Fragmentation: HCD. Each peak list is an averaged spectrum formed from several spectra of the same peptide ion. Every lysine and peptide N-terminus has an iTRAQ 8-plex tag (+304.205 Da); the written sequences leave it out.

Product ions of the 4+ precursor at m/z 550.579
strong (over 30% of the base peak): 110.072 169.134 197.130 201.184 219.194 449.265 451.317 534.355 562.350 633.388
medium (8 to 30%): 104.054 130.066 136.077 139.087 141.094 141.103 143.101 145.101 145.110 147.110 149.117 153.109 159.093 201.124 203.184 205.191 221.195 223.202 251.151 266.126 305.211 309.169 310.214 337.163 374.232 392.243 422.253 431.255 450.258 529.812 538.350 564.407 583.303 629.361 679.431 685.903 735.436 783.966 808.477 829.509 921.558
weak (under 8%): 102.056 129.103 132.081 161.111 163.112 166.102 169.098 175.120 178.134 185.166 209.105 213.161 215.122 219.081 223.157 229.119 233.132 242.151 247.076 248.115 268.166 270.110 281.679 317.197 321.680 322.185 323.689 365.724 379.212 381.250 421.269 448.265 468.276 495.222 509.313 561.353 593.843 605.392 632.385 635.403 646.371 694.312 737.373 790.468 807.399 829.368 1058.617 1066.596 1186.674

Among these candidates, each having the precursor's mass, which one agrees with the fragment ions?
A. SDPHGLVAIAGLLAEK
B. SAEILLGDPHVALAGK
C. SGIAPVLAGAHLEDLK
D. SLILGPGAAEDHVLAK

C
b and y ions matched: 2 for A, 2 for B, 18 for C and 5 for D.

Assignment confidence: 0.99
Fragment annotation:
102.056: Imm-E
110.072: Imm-H
141.103: internal-AP-CO
169.098: internal-AP
169.134: internal-PV-CO
185.166: internal-VL-CO
197.130: internal-PV
201.124: internal-DL-CO
209.105: internal-AH
213.161: internal-VL
223.157: internal-HL-CO
229.119: internal-DL
242.151: internal-GIA
251.151: internal-HL
266.126: internal-GAH
268.166: internal-APV
305.211: tag ion
310.214: internal-PVL
322.185: internal-AHL
337.163: internal-AGAH
379.212: internal-GAHL
381.250: internal-IAPV
392.243: b1
421.269: a2
431.255: b2-H2O
449.265: b2
451.317: y1
495.222: internal-HLED
509.313: internal-PVLAGA
529.812: y6++
534.355: a3
562.350: b3
564.407: y2
593.843: y8++
605.392: a4
629.361: y9++
633.388: b4
679.431: y3
685.903: y10++
735.436: y11++
783.966: y12++
790.468: y4-H2O
808.477: y4
829.509: b6
921.558: y5
1058.617: y6
1186.674: y8